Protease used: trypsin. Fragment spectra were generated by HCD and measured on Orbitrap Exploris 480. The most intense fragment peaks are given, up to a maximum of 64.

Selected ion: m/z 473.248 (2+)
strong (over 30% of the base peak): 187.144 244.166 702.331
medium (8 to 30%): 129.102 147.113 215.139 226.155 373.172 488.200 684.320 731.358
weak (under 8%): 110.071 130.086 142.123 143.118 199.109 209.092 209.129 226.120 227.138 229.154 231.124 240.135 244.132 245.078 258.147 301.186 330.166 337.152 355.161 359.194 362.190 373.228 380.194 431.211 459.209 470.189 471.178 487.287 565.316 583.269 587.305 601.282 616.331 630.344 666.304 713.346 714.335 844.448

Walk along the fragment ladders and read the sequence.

Neutral precursor mass: 944.481 Da, from m/z 473.248 at charge 2+.

y series, read from the C-terminus, starting from water plus a proton (19.018):
y1 147.113: +128.095 = K
y2 244.166: +97.053 = P
y3 359.194: +115.028 = D
y4 487.287: +128.093 = K
y5 616.331: +129.044 = E
y6 731.358: +115.027 = D
y7 844.448: +113.090 = L/I
Delta (MH+ - last y): 101.04 = T

b ions in order from the N-terminus, measured from a proton (1.007):
b2 215.139: +214.132 = a mass that would fit L/I + T
b3 330.166: +115.027 = D
b4 459.209: +129.043 = E
b5 587.305: +128.096 = K
b6 702.331: +115.026 = D
From the last b ion up to MH+ less water: 225.15 = a mass that would fit K + P

This spectrum was matched to TLDEKDPK, which has a computed mass of 944.481 Da. The steps do not tell L from I, so the letters chosen there are not shown by the ladders.

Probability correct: 99%
Peaks accounted for: 244.166 is y2, 702.331 is b6, 187.144 is a2, 129.102 is y1-H2O, 488.200 is int. DEKD, 731.358 is y6, 147.113 is y1, 226.155 is y2-H2O, 684.320 is b6-H2O, 373.172 is int. DEK, 215.139 is b2, 330.166 is b3, 355.161 is int. DEK-H2O, 459.209 is b4, 616.331 is y5, 130.086 is y1-NH3, 245.078 is int. DE, 240.135 is int. EK-H2O, 587.305 is b5, 487.287 is y4, 359.194 is y3, 431.211 is a4, 227.138 is y2-NH3, 844.448 is y7, 713.346 is y6-H2O, 258.147 is int. EK, 714.335 is y6-NH3